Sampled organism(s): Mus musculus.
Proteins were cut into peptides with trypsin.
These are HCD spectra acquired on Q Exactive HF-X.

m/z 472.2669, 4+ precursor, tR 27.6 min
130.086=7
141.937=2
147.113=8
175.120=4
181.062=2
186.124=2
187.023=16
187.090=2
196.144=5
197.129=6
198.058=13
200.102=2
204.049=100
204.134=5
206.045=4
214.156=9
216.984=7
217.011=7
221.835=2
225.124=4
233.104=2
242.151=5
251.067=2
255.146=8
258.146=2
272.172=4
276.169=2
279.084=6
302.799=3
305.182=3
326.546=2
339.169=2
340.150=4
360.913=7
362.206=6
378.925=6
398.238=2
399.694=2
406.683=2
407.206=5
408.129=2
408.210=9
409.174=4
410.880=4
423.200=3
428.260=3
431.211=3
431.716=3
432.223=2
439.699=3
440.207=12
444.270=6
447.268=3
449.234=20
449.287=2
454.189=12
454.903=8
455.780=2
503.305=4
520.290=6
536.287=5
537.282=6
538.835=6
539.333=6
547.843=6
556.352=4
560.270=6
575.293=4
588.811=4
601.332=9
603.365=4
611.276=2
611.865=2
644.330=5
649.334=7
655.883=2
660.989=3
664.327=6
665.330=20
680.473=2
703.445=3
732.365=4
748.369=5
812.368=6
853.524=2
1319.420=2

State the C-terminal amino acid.
Lysine, K.

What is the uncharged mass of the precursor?
1885.038 Da = 4 × (m/z − 1.00728).

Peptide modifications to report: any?
No, nothing to report.

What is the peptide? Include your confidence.
QIIKGRDVIAQSQSGTGK
Posterior probability: 0.99
Lower-ranked matches: nothing close

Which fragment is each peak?
665.330: y13-17(2+), 449.234: y5, 214.156: a2, 147.113: y1, 130.086: y1-17, 547.843: b10(2+), 664.327: y7, 539.333: b10-17(2+), 560.270: y6-17, 538.835: b10-18(2+), 362.206: y4, 204.134: y2, 242.151: b2, 225.124: y5(2+), 503.305: b9-18(2+), 603.365: b11-17(2+), 305.182: y3, 447.268: b8-17(2+), 455.780: b8(2+), 186.124: y2-18, 611.865: b11(2+)

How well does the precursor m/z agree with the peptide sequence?
The deviation from the calculated m/z of 472.2668 is +0.2 ppm.

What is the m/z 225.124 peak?
The peak at m/z 225.124 belongs to y5(2+), i.e. the last 5 residues (SGTGK), charge 2+.